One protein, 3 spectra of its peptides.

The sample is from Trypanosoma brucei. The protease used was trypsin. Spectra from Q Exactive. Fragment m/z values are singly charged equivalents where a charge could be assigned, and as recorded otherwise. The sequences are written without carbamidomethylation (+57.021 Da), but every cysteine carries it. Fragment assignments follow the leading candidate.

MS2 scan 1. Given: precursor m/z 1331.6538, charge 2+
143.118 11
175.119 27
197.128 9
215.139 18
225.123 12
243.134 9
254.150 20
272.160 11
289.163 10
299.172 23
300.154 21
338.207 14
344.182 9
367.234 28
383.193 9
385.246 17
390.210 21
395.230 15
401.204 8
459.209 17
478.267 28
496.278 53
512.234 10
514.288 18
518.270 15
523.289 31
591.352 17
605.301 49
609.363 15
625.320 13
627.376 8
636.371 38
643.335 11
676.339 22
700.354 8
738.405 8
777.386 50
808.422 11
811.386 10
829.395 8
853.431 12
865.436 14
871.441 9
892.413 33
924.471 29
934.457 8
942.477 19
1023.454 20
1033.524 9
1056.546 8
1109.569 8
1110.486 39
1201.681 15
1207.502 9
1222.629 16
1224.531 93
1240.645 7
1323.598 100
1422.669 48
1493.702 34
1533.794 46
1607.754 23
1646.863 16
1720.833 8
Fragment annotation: 175.119 = y1 | 289.163 = y2 | 390.210 = y3 | 518.270 = y4 | 605.301 = y5 | 676.339 = y6 | 777.386 = y7 | 892.413 = y8 | 1023.454 = y9 | 1110.486 = y10 | 1224.531 = y11 | 1323.598 = y12 | 1422.669 = y13 | 1493.702 = y14 | 1607.754 = y15 | 1720.833 = y16 | 243.134 = b2 | 300.154 = b3 | 514.288 = b5 | 627.376 = b6 | 871.441 = b8 | 942.477 = b9 | 1240.645 = b12 | 1207.502 = y11-NH3 | 225.123 = b2-H2O | 395.230 = b4-H2O | 496.278 = b5-H2O | 609.363 = b6-H2O | 738.405 = b7-H2O | 853.431 = b8-H2O | 924.471 = b9-H2O | 1222.629 = b12-H2O | 215.139 = a2 | 272.160 = a3 | 299.172 = int. ALN | 344.182 = int. TLE | 385.246 = int. LGIT | 459.209 = int. TLED
Candidate peptides:
1) ELGITLEDALNAVVNSMDTASQTNR 0.99

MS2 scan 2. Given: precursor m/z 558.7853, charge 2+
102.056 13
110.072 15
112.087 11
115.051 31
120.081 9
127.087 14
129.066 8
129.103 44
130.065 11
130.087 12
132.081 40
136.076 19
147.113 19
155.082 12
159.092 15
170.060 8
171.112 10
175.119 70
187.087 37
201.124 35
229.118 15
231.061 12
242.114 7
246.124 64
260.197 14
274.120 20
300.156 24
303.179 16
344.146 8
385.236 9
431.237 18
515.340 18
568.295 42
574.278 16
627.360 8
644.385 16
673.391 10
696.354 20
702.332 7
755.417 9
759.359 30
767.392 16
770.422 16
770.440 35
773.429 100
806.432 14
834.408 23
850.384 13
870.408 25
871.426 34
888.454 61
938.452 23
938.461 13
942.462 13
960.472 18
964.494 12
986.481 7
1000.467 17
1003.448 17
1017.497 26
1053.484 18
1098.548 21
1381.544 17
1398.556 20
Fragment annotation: 175.119 = y1 | 515.340 = y4 | 644.385 = y5 | 773.429 = y6 | 888.454 = y7 | 1017.497 = y8 | 229.118 = b2 | 344.146 = b3 | 942.462 = b8 | 627.360 = y5-NH3 | 755.417 = y6-H2O | 871.426 = y7-NH3 | 1000.467 = y8-NH3 | 201.124 = a2 | 102.056 = E immonium | 112.087 = R-NH3 immonium
Candidate peptides:
1) VEDEELARR 0.99

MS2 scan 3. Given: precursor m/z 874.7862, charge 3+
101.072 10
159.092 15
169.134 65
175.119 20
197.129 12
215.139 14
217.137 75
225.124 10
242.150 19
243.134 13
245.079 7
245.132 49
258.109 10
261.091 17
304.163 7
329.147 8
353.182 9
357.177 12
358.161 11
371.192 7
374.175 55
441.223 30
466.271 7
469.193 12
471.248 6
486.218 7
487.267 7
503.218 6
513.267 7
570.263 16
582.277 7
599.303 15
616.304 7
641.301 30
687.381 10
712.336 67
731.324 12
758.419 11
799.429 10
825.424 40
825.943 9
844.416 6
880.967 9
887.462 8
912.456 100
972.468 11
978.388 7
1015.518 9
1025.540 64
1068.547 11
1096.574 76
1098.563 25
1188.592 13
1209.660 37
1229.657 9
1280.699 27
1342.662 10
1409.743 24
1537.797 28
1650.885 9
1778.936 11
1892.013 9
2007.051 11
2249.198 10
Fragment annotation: 175.119 = y1 | 304.163 = y2 | 441.223 = y3 | 570.263 = y4 | 641.301 = y5 | 712.336 = y6 | 825.424 = y7 | 912.456 = y8 | 1025.540 = y9 | 513.267 = y9++ | 1096.574 = y10 | 1209.660 = y11 | 1280.699 = y12 | 1409.743 = y13 | 1537.797 = y14 | 1650.885 = y15 | 825.943 = y15++ | 1778.936 = y16 | 1892.013 = y17 | 2007.051 = y18 | 1068.547 = y19++ | 2249.198 = y20 | 245.132 = b2 | 374.175 = b3 | 487.267 = b4 | 616.304 = b5 | 731.324 = b6 | 844.416 = b7 | 972.468 = b8 | 1342.662 = b11 | 880.967 = y16-H2O++ | 217.137 = a2 | 215.139 = int. EL-CO | 225.124 = int. EL-H2O | 242.150 = int. LQ | 243.134 = int. EL | 245.079 = int. ED | 258.109 = int. QE | 261.091 = int. ME | 329.147 = int. QEA | 353.182 = int. LQE-H2O | 357.177 = int. DLQ | 358.161 = int. LED | 371.192 = int. LQE | 471.248 = int. LEDL | 486.218 = int. EDLQ | 503.218 = int. MELE | 101.072 = Q immonium
Candidate peptides:
1) LMELEDLQLQEALALSIAAEHER 0.99

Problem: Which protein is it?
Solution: Cilia- and flagella-associated protein 36 (Tb10.70.1130, Q38B23).

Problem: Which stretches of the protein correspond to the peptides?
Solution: ELGITLEDALNAVVNSMDTASQTNR (65-89), LMELEDLQLQEALALSIAAEHER (162-184), VEDEELARR (361-369).

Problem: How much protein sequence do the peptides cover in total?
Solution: The peptides cover 57 of the 433 residues, i.e. 13%.